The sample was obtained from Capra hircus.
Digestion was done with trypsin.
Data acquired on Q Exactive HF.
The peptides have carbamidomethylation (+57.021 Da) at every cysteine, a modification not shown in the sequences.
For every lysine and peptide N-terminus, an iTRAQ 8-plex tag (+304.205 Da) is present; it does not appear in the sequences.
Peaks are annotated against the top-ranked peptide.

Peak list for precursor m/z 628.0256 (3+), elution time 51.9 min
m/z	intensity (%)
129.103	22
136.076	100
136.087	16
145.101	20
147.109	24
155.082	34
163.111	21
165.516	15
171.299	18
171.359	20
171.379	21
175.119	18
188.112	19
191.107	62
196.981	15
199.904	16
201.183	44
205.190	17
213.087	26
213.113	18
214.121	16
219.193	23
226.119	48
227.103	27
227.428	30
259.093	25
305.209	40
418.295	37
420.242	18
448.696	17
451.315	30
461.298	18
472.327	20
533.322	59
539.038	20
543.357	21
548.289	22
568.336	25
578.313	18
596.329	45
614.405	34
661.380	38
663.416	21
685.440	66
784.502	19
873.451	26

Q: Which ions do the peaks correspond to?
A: y1 at 175.119 | int. PGA at 226.119 | whole tag at 305.209 | b1 at 418.295 | y4 at 472.327 | b2 at 533.322 | y5 at 543.357 | y6 at 614.405 | b3 at 661.380 | y7 at 685.440 | y8 at 784.502 | b5 at 873.451

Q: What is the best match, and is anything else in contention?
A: LDQPDPGAVAAAAILR
ID confidence: 0.99
Other candidates: none